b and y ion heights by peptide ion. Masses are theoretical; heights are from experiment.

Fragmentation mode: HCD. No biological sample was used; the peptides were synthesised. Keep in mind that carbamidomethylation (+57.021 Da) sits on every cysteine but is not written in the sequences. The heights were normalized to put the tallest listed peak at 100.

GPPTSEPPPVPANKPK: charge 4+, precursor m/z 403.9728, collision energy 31
147.113 8 y1
155.081 25 b2
244.166 20 y2
252.134 5 b3
316.527 4 y9³⁺
327.700 39 y6²⁺
348.878 3 y10³⁺
353.182 2 b4
372.261 4 y3
425.761 4 y8²⁺
474.287 39 y9²⁺
486.303 13 y4
522.814 4 y10²⁺
557.341 18 y5
569.257 12 b6
654.393 100 y6
666.309 2 b7
753.462 7 y7
850.515 15 y8
947.567 2 y9

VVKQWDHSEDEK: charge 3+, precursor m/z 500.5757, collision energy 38
147.113 94 y1
199.144 12 b2
276.155 100 y2
391.182 17 y3
520.225 11 y4
607.257 80 y5
651.291 20 y10²⁺
744.316 49 y6
859.343 37 y7
1045.422 66 y8

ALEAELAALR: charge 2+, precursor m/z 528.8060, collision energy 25
175.119 8 y1
185.128 83 b2
272.184 1 y5²⁺
288.203 13 y2
314.171 36 b3
336.706 1 y6²⁺
359.240 33 y3
372.224 1 y7²⁺
385.208 17 b4
430.277 56 y4
436.745 12 y8²⁺
493.287 8 y9²⁺
514.251 17 b5
543.361 52 y5
627.335 8 b6
672.404 51 y6
698.372 5 b7
743.441 83 y7
769.409 3 b8
872.484 100 y8
882.493 1 b9

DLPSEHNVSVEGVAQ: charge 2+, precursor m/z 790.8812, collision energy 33
147.076 100 y1
218.114 46 y2
229.118 61 b2
317.182 3 y3
326.171 3 b3
397.177 3 b7²⁺
490.228 49 b9²⁺
503.246 4 y5
539.762 7 b10²⁺
604.283 11 b11²⁺
632.794 29 b12²⁺
679.305 19 b6
682.328 4 b13²⁺
717.847 6 b14²⁺
793.348 34 b7
892.416 57 b8
979.448 52 b9
1078.516 22 b10
1207.559 21 b11
1264.580 62 b12
1363.649 11 b13
1434.686 5 b14

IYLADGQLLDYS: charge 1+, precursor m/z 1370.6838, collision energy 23
269.113 1 y2
277.155 3 b2
384.140 1 y3
390.239 5 b3
461.276 4 b4
497.224 2 y4
576.303 11 b5
610.308 4 y5
633.324 5 b6
738.367 7 y6
761.383 60 b7
795.388 13 y7
874.467 100 b8
910.415 9 y8
981.452 15 y9
987.551 66 b9
1094.536 13 y10
1102.578 76 b10
1257.600 1 y11
1265.641 55 b11

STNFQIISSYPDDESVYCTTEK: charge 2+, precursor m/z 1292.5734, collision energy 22
450.198 4 b4
578.257 12 b5
638.281 7 y5
691.341 25 b6
801.345 22 y6
804.425 23 b7
891.457 17 b8
978.489 14 b9
1141.552 19 b10
1443.594 100 y12
1606.658 33 y13
1693.690 30 y14
1780.722 45 y15
1893.806 27 y16

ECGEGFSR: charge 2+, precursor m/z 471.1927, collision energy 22
175.119 6 y1
262.151 45 y2
290.081 17 b2
326.656 3 y6²⁺
347.102 2 b3
406.671 14 y7²⁺
409.219 14 y3
466.241 100 y4
476.145 2 b4
595.283 16 y5
652.305 100 y6
812.336 3 y7

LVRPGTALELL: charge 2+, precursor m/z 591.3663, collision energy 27
132.102 8 y1
213.160 2 b2
245.186 25 y2
348.214 2 b7²⁺
369.261 9 b3
374.229 2 y3
404.756 11 b8²⁺
469.277 42 b9²⁺
487.313 1 y4
523.335 1 b5
525.819 22 b10²⁺
558.350 1 y5
624.383 2 b6
695.420 13 b7
808.504 23 b8
813.472 4 y8
937.547 100 b9
969.573 4 y9
1050.631 15 b10
1068.641 1 y10